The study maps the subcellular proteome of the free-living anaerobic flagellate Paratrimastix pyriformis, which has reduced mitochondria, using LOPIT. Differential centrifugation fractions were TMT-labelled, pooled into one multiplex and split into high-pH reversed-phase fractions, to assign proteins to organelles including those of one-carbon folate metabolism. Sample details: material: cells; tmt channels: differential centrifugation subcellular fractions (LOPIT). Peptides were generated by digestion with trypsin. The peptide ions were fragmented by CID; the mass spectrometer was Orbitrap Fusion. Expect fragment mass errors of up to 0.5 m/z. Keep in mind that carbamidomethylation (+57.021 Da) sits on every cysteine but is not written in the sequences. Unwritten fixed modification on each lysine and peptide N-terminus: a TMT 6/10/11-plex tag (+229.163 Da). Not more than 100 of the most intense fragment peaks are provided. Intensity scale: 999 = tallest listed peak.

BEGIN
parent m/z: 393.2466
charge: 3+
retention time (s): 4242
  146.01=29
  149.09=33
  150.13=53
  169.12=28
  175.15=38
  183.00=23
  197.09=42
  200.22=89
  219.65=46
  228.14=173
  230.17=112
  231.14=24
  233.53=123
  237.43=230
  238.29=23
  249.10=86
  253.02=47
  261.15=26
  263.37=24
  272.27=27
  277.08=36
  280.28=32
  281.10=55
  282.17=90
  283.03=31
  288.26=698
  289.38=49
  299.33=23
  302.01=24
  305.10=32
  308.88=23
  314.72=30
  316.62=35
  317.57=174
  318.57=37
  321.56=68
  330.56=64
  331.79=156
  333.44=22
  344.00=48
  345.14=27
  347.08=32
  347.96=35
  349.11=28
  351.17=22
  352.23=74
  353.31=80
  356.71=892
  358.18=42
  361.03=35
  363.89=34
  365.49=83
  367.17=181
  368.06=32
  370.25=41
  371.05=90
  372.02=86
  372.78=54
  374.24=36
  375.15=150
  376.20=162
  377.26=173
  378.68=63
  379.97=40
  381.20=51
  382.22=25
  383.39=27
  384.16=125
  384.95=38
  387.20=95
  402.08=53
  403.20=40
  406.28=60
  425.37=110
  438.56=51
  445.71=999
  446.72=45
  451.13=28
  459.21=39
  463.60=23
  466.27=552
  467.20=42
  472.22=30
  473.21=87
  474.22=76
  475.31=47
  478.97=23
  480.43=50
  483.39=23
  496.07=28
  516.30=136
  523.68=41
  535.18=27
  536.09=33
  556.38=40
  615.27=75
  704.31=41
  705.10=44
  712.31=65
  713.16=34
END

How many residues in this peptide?
Residue count: 8.

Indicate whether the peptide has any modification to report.
No modifications to list.

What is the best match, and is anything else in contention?
  HVPVIDIR (secure)

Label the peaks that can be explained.
y1 (175.15); y2 (288.26); y4 (516.30); y5 (615.27); y6(2+) (356.71); b1 (367.17); b2 (466.27); b3(2+) (282.17); b4(2+) (331.79); b6(2+) (445.71); b1 iso1 (368.06); b2 iso1 (467.20)

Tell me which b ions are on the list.
b1, b2, b3, b4 and b6.

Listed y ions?
y1, y2, y4, y5 and y6.

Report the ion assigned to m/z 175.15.
m/z 175.15 is identified as y1, representing the last residue (R), charge 1+.

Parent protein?
Uncharacterized protein (PAPYR_146, A0ABQ8UUZ2), residues 201 to 208.